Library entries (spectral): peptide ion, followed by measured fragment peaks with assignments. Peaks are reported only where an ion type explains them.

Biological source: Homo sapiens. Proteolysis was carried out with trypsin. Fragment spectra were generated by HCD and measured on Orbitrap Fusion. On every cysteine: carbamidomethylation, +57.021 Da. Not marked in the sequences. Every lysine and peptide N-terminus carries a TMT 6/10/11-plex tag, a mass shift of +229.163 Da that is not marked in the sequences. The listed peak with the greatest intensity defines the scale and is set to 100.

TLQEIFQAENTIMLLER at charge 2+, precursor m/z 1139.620
112.0863	3	immonium R-NH3
175.1187	43	y1
216.0972	3	internal NT
230.1698	48	whole tag
245.1309	4	internal IM
276.1337	5	internal FQ
287.1341	4	y2-NH3
303.2227	18	a1
304.1603	7	y2
331.2174	52	b1
371.1919	4	internal LQE
400.2175	7	y3-NH3
416.3060	11	a2
417.2451	10	y3
426.2903	5	b2-H2O
444.3014	41	b2
513.3004	3	y4-NH3
530.3287	11	y4
544.3648	10	a3
572.3601	53	b3
644.3442	3	y5-NH3
661.3707	14	y5
673.4081	21	a4
701.4030	100	b4
774.4514	8	y6
786.4932	13	a5
814.4872	69	b5
875.5040	9	y7
933.5587	4	a6
961.5553	40	b6
972.5231	5	y8-NH3
989.5434	29	y8
1061.6171	5	a7
1089.6133	34	b7
1100.5782	4	y9-H2O
1118.5917	32	y9
1130.6150	29	precursor-H2O++
1131.1090	65	precursor-NH3++
1160.6460	20	b8
1172.6031	3	y10-NH3
1189.6230	39	y10
1289.6935	20	b9
1299.6746	7	y11-H2O
1300.6605	12	y11-NH3
1317.6818	32	y11
1403.7388	7	b10
1447.7351	3	y12-NH3
1464.7515	75	y12
1486.7701	5	b11-H2O
1504.7804	12	b11
1577.8340	38	y13
1599.8606	6	b12-H2O
1617.8645	5	b12
1618.8690	7	b12 isotope
1688.8661	3	y14-H2O
1706.8750	29	y14
1748.8951	7	b13
1817.9178	9	y15-NH3
1834.9331	27	y15
1861.9993	3	b14
1948.0129	16	y16
1949.0168	23	y16 isotope
1975.0715	2	b15
Conf.: 0.99

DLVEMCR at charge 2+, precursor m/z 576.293
102.0549	3	immonium E
104.0529	11	immonium M
112.0870	9	immonium R-NH3
133.0430	17	immonium C(cam)
158.0924	12	y1-NH3
175.1190	50	y1
230.1702	48	whole tag
318.1228	31	y2-NH3
335.1490	6	y2
345.1970	41	b1
430.2862	8	a2
449.1637	10	y3-NH3
458.2812	28	b2
466.1901	37	y3
529.3560	7	a3
557.3499	41	b3
578.2050	4	y4-NH3
595.2326	12	y4
658.3980	11	a4
686.3928	100	b4
694.3019	15	y5
789.4429	7	a5
799.4219	3	b5-H2O
807.3862	63	y6
817.4350	39	b5
Conf.: 0.99

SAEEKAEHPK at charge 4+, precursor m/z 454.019
102.0550	5	immonium E
110.0713	49	immonium H
230.1702	21	whole tag
237.1679	35	y2++
249.0980	1	internal EH-H2O
267.1083	2	internal EH
305.6972	4	y3++
317.2022	3	b1
376.2755	35	y1
388.2392	4	b2
447.5790	9	b8+++
449.5137	2	precursor-H2O++++
473.3284	88	y2
493.2892	1	b5-H2O++
502.2951	24	b5++
517.2820	8	b3
537.8135	29	b6++
558.3465	2	internal EKA
593.3251	1	b7-H2O++
602.3348	100	b7++
610.3870	2	y3
646.3251	4	b4
661.8615	1	b8-H2O++
670.8649	16	b8++
687.3887	1	internal AEEK
1203.6583	1	b7
Conf.: 0.90

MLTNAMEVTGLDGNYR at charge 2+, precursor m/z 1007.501
136.0757	21	immonium Y
175.1189	27	y1
230.1701	73	whole tag
333.2151	18	a1
361.2107	42	b1
474.2944	31	b2
509.2462	100	y4
575.3412	22	b3
689.3831	19	b4
732.4265	12	a5
760.4238	29	b5
794.3806	7	y7
891.4708	29	b6
895.4212	8	y8
994.4911	22	y9
998.4851	16	precursor-H2O++
998.9835	39	precursor-NH3++
1020.5087	37	b7
1119.5707	17	b8
1123.5288	15	y10
1220.6157	9	b9
1254.5736	19	y11
1325.6107	17	y12
1439.6631	20	y13
1505.7549	23	b12
1540.7015	31	y14
1653.7828	24	y15
Conf.: 0.99

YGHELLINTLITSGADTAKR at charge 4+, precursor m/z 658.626
102.0549	5	immonium E
110.0712	10	immonium H
136.0752	3	immonium Y
175.1189	9	y1
187.1435	3	internal TL-CO
198.0869	3	internal NT-H2O
199.1805	5	internal LL-CO
215.1389	4	internal TL
216.0977	8	internal NT
227.1752	3	internal LL
228.1339	3	internal IN
230.1702	9	whole tag
294.1603	21	b3++
311.1711	4	internal INT-H2O
329.1815	8	internal INT
352.7343	14	y4++
358.6816	88	b4++
415.2236	100	b5++
442.2660	2	internal LINT
450.2548	4	b2
471.7655	45	b6++
474.2759	5	y7++
517.7929	10	y8++
528.3086	7	b7++
559.3152	4	a3
568.3171	45	y9++
585.3296	11	b8++
587.3147	15	b3
624.8591	55	y10++
626.8480	16	b9-H2O++
635.8529	6	b9++
654.3658	3	precursor-NH3++++
672.8923	2	y11-NH3++
681.4013	36	y11++
688.3618	3	a4
704.4632	6	y4
716.3561	22	b4
722.9214	6	y12-H2O++
731.9257	34	y12++
779.9414	6	y13-H2O++
780.4375	18	y13-NH3++
788.9468	63	y13++
829.4415	21	b5
836.4838	4	y14-H2O++
836.9795	13	y14-NH3++
845.4882	27	y14++
893.5258	5	y15-NH3++
902.0318	9	y15++
942.5237	21	b6
947.5437	5	y7
1034.5853	8	y8
1055.6100	6	b7
1118.6028	3	y9-NH3
1135.6263	20	y9
1169.6515	2	b8
1248.7117	8	y10
Conf.: 0.99

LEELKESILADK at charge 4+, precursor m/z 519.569
102.0549	7	immonium E
157.1333	5	internal LA-CO
173.1280	3	internal SI-CO
185.1283	5	internal LA
187.0711	2	internal AD
201.1231	2	internal SI
230.1700	18	whole tag
338.2157	2	y4++
343.2536	4	b1
376.2752	63	y1
472.2959	5	b2
487.3080	9	internal KE
491.3022	62	y2
527.3387	7	b5-H2O++
536.3440	40	b5++
556.3282	9	internal KES-H2O
562.3395	91	y3
574.3383	2	internal KES
583.3322	2	b3-H2O
591.8608	2	b6-H2O++
600.8655	30	b6++
601.3398	21	b3
635.3762	50	b7-H2O++
644.3815	100	b7++
675.4239	31	y4
686.4246	4	a4
691.9188	15	b8-H2O++
700.9235	64	b8++
714.4214	2	b4
757.4664	16	b9++
788.5085	2	y5
Conf.: 0.99